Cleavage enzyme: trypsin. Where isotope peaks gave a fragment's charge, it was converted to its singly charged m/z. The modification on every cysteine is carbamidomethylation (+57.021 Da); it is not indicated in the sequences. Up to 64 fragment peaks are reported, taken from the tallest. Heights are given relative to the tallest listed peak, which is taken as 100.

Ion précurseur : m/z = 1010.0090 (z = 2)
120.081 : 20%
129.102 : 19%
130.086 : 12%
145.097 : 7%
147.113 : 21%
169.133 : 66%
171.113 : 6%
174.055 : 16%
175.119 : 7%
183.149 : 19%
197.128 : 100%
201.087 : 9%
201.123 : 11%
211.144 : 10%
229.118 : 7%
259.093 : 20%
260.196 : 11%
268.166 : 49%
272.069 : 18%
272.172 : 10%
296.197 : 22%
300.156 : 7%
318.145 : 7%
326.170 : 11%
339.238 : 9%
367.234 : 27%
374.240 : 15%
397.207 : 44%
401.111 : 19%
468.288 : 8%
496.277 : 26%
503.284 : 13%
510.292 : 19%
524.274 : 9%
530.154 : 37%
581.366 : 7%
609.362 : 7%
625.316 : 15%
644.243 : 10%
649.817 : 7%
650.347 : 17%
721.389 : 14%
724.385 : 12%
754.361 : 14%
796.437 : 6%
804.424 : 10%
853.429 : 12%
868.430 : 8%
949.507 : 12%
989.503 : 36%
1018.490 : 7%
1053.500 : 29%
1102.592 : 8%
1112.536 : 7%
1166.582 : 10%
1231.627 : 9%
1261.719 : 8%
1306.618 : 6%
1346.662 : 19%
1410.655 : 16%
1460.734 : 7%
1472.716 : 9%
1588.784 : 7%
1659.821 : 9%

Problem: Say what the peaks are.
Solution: 147.113 = y1 +K, 260.196 = y2 +I, 374.240 = y3 +N, 503.284 = y4 +E, 650.347 = y5 +F, 721.389 = y6 +A, 868.430 = y7 +M(ox), 1053.500 = y9 +GQ, 1166.582 = y10 +I, 1410.655 = y12 +DE, 197.128 = b2 +VP, 296.197 = b3 +V, 367.234 = b4 +A, 496.277 = b5 +E, 609.362 = b6 +L, 724.385 = b7 +D, 853.429 = b8 +E, 129.102 = y1-H2O, 130.086 = y1-NH3, 804.424 = y7-CH4SO, 989.503 = y9-CH4SO, 1102.592 = y10-CH4SO, 1231.627 = y11-CH4SO, 1346.662 = y12-CH4SO, 1588.784 = y14-CH4SO, 1659.821 = y15-CH4SO, 169.133 = a2, 339.238 = a4, 581.366 = a6, 171.113 = int. VA, 201.087 = int. AE, 201.123 = int. LD-CO, 229.118 = int. LD, 268.166 = int. PVA, 300.156 = int. VAE, 397.207 = int. PVAE, 510.292 = int. PVAEL, 625.316 = int. PVAELD, 120.081 = immonium F

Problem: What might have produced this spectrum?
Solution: VPVAELDEIGQM(ox)AFENIK, 0.99

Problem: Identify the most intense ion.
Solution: mz=197.128; ion=b2; description=the first 2 residues (VP), charge 1+